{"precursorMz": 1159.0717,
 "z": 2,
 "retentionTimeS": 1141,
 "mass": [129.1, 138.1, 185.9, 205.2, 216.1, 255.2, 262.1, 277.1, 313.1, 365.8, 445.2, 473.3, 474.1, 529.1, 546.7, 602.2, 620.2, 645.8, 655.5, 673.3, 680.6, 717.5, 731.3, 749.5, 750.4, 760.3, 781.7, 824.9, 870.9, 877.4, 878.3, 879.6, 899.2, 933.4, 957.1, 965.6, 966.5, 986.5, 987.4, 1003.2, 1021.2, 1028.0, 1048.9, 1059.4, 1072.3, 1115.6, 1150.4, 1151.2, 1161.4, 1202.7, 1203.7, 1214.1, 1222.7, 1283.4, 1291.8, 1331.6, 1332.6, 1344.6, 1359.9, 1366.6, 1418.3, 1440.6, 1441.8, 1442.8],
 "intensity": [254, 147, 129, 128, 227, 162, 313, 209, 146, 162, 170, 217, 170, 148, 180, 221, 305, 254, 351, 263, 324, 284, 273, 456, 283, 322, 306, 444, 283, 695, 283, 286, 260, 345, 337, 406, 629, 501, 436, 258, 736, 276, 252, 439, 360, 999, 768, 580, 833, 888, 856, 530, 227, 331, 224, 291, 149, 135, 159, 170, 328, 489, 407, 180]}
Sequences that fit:
  FEAGSKEKPLDEPEAQGLESR (confident)
Modifications: none | Calculated mass: 2316.1234 Da | Mass error: +2.4 ppm | Explained intensity: 42% | Bonds covered: 10 of 20 | Taxon: Mus musculus
Fragment matches:
262.1	y2
760.3	y7
986.5	y9
1115.6	y10
1440.6	y13
957.1	y17²⁺
1021.2	y19²⁺
277.1	b2
620.2	b6
749.5	b7
877.4	b8
1202.7	b11
1331.6	b12
1072.3	b20²⁺
602.2	b6-H2O
731.3	b7-H2O
1150.4	parent-H2O²⁺
750.4	b7 M+1
878.3	b8 M+1
1332.6	b12 M+1
1441.8	y13 M+1

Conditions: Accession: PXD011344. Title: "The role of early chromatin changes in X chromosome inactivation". This sample is of Mus musculus origin. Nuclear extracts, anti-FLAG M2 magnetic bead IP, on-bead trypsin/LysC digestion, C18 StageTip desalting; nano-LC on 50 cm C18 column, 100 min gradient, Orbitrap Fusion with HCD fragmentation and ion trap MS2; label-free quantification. The protease here was trypsin. Mass spectrometer: Orbitrap Fusion. Fragmentation method: HCD. Fragments were measured at unit resolution, so match them within 0.5 m/z.